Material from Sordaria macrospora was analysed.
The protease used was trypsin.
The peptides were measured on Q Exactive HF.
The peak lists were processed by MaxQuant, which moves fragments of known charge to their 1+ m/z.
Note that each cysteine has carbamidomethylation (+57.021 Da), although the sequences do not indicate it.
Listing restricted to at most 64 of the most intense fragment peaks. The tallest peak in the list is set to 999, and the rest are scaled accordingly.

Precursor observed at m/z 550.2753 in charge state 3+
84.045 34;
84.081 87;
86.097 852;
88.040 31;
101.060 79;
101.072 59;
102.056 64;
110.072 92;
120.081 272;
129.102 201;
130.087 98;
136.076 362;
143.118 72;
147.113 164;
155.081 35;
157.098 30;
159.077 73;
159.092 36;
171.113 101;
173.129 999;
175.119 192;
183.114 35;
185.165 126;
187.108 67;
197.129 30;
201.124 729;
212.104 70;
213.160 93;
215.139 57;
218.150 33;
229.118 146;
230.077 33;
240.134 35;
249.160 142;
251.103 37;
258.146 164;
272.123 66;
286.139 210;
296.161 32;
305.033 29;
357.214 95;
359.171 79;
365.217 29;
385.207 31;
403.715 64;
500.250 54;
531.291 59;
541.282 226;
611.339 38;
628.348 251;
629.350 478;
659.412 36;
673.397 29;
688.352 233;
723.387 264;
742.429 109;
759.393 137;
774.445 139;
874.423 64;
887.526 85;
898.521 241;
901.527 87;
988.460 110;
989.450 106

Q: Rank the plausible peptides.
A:
1) LGDVYINDAFGTAHR [99%]

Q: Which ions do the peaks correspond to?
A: 86.097 [immonium L/I], 88.040 [immonium D], 110.072 [immonium H], 120.081 [immonium F], 136.076 [immonium Y], 143.118 [a2], 171.113 [b2], 175.119 [y1], 258.146 [a3], 272.123 [internal GDV], 286.139 [b3], 357.214 [a4], 385.207 [b4], 541.282 [y5], 688.352 [y6], 759.393 [y7], 874.423 [y8], 988.460 [y9]

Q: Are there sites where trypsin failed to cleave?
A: No, none.

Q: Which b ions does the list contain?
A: b2, b3 and b4.

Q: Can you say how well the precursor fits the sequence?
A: Theoretical m/z = 550.2741, thus error = +2.2 ppm.